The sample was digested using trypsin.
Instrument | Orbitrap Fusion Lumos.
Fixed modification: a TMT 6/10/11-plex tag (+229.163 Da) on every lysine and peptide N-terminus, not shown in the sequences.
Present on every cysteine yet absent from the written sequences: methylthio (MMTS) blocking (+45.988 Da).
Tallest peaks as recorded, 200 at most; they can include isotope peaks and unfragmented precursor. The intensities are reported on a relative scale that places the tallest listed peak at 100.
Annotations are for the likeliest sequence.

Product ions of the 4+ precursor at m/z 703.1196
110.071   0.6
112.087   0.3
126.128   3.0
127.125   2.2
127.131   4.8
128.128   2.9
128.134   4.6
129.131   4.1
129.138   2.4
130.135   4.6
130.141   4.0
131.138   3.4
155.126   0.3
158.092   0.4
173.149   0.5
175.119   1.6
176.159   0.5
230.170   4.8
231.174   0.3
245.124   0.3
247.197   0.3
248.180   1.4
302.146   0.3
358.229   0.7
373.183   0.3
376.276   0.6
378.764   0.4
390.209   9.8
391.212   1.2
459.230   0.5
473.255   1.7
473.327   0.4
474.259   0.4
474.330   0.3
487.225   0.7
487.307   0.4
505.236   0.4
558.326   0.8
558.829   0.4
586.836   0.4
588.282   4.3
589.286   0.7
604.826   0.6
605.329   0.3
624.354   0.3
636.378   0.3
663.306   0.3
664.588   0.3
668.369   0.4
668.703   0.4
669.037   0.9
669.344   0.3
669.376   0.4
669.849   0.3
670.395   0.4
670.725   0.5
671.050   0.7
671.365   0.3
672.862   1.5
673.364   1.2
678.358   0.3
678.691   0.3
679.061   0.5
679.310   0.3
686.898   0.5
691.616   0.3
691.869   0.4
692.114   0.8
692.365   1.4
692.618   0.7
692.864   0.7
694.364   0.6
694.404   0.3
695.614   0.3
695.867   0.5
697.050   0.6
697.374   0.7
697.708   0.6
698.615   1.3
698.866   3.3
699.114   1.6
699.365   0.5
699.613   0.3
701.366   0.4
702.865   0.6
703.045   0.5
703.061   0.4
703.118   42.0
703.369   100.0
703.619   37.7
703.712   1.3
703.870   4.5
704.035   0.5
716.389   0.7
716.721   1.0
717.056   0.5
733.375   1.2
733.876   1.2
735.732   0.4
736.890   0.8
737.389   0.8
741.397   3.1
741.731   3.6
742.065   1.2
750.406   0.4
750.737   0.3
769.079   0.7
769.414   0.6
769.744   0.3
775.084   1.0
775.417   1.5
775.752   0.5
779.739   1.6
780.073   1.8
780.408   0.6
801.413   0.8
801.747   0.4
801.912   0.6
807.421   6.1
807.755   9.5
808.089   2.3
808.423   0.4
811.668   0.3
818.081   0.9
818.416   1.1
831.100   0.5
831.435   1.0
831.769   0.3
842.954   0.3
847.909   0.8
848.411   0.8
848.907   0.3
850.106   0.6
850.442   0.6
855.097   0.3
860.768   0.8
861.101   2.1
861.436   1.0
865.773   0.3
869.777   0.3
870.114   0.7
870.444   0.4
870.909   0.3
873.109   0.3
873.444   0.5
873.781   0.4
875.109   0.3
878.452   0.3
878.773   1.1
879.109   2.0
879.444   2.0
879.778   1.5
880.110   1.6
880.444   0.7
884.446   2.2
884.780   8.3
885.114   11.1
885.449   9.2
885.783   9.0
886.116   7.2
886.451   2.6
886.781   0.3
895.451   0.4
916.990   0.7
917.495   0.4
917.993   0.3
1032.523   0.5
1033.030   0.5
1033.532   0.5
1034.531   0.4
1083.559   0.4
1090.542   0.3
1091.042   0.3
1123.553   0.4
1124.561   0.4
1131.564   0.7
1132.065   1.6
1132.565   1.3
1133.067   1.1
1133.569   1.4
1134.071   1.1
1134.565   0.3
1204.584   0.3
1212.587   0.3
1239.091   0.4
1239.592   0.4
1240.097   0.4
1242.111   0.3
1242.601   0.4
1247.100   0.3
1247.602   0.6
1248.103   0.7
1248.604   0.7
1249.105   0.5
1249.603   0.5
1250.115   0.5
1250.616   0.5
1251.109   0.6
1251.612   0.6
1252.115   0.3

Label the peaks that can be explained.
112.087 is imm R-NH3, 126.128 is reporter, 127.125 is reporter, 127.131 is reporter, 128.128 is reporter, 128.134 is reporter, 129.131 is reporter, 129.138 is reporter, 130.135 is reporter, 130.141 is reporter, 131.138 is reporter, 158.092 is y1-NH3, 175.119 is y1, 230.170 is cleaved tag, 231.174 is cleaved tag isotope, 245.124 is y2-NH3, 302.146 is y3-NH3, 358.229 is b1, 373.183 is y4-NH3, 390.209 is y4, 391.212 is y4 isotope, 473.255 is b2, 474.259 is b2 isotope, 487.225 is y5-H2O, 505.236 is y5, 558.326 is b6^2, 558.829 is b6^2 isotope, 586.836 is b7^2, 588.282 is b3, 589.286 is b3 isotope, 604.826 is y10^2, 605.329 is y10^2 isotope, 663.306 is y7, 669.344 is y11^2, 669.849 is y11^2 isotope, 698.615 is p-H2O^4, 698.866 is p-NH3^4, 699.114 is p-NH3^4 isotope, 699.365 is p-NH3^4 2nd isotope, 699.613 is p-NH3^4 3rd isotope, 701.366 is b4, 703.118 is p^4, 703.369 is p^4 isotope, 703.619 is p^4 2nd isotope, 703.870 is p^4 3rd isotope, 716.389 is b14^3, 716.721 is b14^3 isotope, 717.056 is b14^3 2nd isotope, 736.890 is b10^2, 737.389 is b10^2 isotope, 741.397 is y18^3, 741.731 is y18^3 isotope, 742.065 is y18^3 2nd isotope, 769.079 is b16^3, 769.414 is b16^3 isotope, 769.744 is b16^3 2nd isotope, 779.739 is y19^3, 780.073 is y19^3 isotope, 780.408 is y19^3 2nd isotope, 801.413 is b11^2, 801.912 is b11^2 isotope, 807.421 is b17^3, 807.755 is b17^3 isotope, 808.089 is b17^3 2nd isotope, 808.423 is b17^3 3rd isotope, 818.081 is y20^3, 818.416 is y20^3 isotope, 831.100 is b18^3, 831.435 is b18^3 isotope, 831.769 is b18^3 2nd isotope, 847.909 is y15^2, 848.411 is y15^2 isotope, 848.907 is y15^2 2nd isotope, 850.106 is b19^3, 850.442 is b19^3 isotope, 895.451 is b13^2

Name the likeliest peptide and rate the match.
QDDLGKGGNEESTKTGN(+0.98)AGSR
Certainty: confident, 99%

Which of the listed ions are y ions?
y1, y4, y5, y7, y10, y11, y15, y18, y19 and y20.

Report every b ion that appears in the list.
b1, b2, b3, b4, b6, b7, b10, b11, b13, b14, b16, b17, b18 and b19.

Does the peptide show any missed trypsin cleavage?
It contains 2, located after K6 and K14.

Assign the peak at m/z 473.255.
Assignment for m/z 473.255: b2, i.e. the first 2 residues (QD), charge 1+.